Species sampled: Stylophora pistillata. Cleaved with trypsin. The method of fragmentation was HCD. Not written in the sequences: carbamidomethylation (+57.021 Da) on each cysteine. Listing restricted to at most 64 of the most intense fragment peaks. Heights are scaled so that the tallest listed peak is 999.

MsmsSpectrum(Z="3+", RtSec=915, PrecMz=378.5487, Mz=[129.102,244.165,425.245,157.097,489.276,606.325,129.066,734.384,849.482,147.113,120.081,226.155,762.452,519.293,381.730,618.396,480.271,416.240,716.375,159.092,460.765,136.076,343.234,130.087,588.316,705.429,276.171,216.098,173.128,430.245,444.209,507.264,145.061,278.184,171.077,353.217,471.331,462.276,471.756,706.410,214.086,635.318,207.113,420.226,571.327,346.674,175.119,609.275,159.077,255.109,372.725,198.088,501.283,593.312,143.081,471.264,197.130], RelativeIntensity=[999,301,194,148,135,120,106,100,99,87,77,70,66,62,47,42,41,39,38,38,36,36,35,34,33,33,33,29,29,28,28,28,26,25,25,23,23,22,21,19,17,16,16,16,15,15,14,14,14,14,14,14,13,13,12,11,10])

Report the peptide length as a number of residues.
Residues: 12.

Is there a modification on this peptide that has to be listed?
No modification to report.

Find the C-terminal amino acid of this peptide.
Lysine (K).

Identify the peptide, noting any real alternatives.
GVGASGSFKVPK (0.99)

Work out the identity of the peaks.
* 129.102 = a2
* 244.165 = y2
* 425.245 = y8(2+)
* 157.097 = b2
* 489.276 = y10(2+)
* 129.066 = int. GA
* 849.482 = y8
* 147.113 = y1
* 120.081 = immonium F
* 226.155 = y2-H2O
* 762.452 = y7
* 381.730 = y7(2+)
* 618.396 = y5
* 480.271 = y10-H2O(2+)
* 416.240 = y8-H2O(2+)
* 460.765 = y9(2+)
* 343.234 = y3
* 130.087 = y1-NH3
* 705.429 = y6
* 276.171 = int. FK
* 216.098 = int. GAS
* 145.061 = int. SG
* 353.217 = y6(2+)
* 471.331 = y4
* 420.226 = int. GSFK
* 159.077 = int. AS
* 372.725 = y7-H2O(2+)
* 198.088 = int. GAS-H2O
* 197.130 = int. VP

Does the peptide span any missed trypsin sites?
Missed cleavages: 1; C-terminal to K9.

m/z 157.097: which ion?
Ion: b2. m/z: 157.097. Corresponds to the first 2 residues (GV), charge 1+.

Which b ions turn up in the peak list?
b2.